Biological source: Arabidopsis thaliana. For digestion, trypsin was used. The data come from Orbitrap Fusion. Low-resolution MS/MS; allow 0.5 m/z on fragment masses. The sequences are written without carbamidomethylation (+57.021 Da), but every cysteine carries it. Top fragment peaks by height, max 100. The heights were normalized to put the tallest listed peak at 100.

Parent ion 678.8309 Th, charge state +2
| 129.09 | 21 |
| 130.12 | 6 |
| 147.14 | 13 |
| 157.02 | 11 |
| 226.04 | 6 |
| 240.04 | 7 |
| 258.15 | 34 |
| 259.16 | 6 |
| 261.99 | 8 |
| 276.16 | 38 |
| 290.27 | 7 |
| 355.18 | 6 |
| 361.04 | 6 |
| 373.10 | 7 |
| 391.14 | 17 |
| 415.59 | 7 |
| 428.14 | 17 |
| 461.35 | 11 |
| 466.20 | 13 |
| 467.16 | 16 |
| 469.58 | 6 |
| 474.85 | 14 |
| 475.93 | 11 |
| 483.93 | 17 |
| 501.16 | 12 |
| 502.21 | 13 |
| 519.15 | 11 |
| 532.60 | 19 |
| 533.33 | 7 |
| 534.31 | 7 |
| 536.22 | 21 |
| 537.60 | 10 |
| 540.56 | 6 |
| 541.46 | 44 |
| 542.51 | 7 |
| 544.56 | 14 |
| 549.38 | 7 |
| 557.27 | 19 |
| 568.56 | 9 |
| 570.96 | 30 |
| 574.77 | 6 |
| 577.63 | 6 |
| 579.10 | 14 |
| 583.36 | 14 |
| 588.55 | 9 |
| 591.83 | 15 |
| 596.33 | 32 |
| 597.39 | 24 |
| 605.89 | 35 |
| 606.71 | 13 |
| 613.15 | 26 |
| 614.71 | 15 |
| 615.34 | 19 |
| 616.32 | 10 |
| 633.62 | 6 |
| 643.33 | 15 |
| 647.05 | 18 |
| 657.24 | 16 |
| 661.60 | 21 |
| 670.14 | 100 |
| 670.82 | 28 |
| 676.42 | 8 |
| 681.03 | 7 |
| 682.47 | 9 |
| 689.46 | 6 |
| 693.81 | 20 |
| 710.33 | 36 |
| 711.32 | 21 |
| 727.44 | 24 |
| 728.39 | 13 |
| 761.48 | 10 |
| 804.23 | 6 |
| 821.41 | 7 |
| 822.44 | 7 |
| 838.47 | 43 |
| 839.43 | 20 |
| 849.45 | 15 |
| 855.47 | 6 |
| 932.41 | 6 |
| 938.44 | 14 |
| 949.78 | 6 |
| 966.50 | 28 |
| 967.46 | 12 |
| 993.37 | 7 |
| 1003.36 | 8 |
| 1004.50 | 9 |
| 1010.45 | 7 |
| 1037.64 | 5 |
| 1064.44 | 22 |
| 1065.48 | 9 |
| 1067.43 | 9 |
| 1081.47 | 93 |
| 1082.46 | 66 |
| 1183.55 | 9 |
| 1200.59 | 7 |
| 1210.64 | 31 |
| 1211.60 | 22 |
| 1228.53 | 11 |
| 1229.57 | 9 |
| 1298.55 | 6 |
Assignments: 147.14: y1 +K, 276.16: y2 +E, 391.14: y3 +D, 761.48: y6 +NKQ, 1037.64: y8 +FE, 1200.59: y9 +Y, 467.16: b3 +RYF, 596.33: b4 +E, 710.33: b5 +N, 838.47: b6 +K, 966.50: b7 +Q, 483.93: b7++, 1081.47: b8 +D, 541.46: b8++, 1210.64: b9 +E, 605.89: b9++, 258.15: y2-H2O, 373.10: y3-H2O, 502.21: y4-NH3, 1183.55: y9-NH3, 821.41: b6-NH3, 1064.44: b8-NH3, 129.09: a1 or y1-H2O, 519.15: y4 or y8++, 670.14: prec-H2O++, 711.32: b5 M+1, 839.43: b6 M+1, 967.46: b7 M+1, 1065.48: b8-NH3 M+1, 1082.46: b8 M+1, 1211.60: b9 M+1
Leading candidate: RYFENKQDEK [0.99]
PTMs: none; Chemical formula: C59H89N17O20; Monoisotopic mass: 1355.6470 Da; Matched intensity: 51%; Neutral mass: 1355.647 Da; Order not fixed by the main ion series: none